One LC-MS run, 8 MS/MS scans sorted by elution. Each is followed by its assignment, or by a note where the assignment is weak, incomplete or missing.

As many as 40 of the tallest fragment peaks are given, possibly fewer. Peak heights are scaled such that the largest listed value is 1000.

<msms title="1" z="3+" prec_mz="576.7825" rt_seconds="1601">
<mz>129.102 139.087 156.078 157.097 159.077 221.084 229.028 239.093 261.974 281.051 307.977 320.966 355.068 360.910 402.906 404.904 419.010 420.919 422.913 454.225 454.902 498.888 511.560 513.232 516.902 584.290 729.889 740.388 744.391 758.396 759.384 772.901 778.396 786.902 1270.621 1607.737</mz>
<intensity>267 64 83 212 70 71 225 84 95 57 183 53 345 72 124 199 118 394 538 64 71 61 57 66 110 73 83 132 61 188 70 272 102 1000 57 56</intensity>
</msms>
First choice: no confident match

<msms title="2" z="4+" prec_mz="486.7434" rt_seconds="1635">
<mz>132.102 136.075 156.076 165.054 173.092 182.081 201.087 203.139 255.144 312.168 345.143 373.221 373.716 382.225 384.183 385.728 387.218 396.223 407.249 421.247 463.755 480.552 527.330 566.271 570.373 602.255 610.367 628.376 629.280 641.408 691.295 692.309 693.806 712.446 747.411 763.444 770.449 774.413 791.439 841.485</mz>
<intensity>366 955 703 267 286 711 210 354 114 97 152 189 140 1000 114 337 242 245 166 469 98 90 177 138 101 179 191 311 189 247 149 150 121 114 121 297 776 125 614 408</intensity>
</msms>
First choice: not identified

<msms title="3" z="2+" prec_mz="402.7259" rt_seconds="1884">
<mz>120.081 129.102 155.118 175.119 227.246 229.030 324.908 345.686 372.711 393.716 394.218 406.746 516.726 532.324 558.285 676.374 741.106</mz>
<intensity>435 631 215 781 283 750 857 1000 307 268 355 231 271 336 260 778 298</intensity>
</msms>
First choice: none found

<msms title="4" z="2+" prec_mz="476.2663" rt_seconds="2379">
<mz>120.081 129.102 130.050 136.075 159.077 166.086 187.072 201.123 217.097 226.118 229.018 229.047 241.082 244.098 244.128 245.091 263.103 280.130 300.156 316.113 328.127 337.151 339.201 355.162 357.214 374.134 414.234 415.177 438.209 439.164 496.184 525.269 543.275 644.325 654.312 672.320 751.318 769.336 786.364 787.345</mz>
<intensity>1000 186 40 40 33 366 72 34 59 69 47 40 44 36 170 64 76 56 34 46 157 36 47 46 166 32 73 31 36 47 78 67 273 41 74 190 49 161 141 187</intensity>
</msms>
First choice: unassigned
Part of the spectrum fits: KDLGEENF/2 at m/z 476.22, with y1 166.086, b2 244.128, y2 280.130, b3 357.214, b4 414.234, b5 543.275, b6 672.320, b7 786.364

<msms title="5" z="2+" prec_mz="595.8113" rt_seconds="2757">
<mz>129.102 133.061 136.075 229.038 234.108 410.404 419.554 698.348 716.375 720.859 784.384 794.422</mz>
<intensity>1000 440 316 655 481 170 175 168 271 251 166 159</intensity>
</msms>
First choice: KIWNSSLQTN
Certainty: 90%
Calculated monoisotopic mass: 1189.6091 Da
Precursor error: -0.9 ppm
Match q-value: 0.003
Peak identities:
ion	m/z
y1	133.061
y2	234.108
b6	716.375

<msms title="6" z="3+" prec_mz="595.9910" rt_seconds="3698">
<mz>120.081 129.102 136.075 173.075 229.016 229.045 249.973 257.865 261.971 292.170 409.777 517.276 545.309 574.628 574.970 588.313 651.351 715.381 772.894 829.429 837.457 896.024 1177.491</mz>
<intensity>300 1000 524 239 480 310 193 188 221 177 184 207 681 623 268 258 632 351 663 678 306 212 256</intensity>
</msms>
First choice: KLDQPDWTGRLRITS
Certainty: 90%
Calculated monoisotopic mass: 1784.9533 Da
Precursor error: -1.2 ppm
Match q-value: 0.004
Peak identities:
ion	m/z
y9++	545.309
y11++	651.351
y12++	715.381
y13++	772.894
y14++	829.429

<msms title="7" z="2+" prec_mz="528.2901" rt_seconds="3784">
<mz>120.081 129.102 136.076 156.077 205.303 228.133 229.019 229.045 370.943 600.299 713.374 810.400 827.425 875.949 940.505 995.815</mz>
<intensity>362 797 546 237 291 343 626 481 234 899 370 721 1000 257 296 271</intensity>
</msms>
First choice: KDINELNLP
Certainty: 90%
Calculated monoisotopic mass: 1054.5659 Da
Precursor error: -0.2 ppm
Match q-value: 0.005
Peak identities:
ion	m/z
b5	600.299
b6	713.374
b7	827.425
b8	940.505
b7-NH3	810.400
internal IN	228.133

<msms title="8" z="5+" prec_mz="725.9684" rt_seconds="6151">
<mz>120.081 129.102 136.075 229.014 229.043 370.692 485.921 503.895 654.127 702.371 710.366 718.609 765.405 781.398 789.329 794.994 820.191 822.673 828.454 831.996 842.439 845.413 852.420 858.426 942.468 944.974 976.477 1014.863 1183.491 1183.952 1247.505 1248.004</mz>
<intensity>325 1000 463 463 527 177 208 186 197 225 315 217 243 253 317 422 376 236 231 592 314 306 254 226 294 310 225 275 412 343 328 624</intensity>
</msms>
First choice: not identified

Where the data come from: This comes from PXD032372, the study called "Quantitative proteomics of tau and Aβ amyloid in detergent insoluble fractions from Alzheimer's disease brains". The analysed material came from Homo sapiens. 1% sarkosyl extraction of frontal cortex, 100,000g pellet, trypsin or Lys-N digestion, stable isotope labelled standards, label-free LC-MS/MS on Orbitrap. Protease: Lys-N. The instrument in this experiment was Orbitrap Eclipse; ions were fragmented by HCD.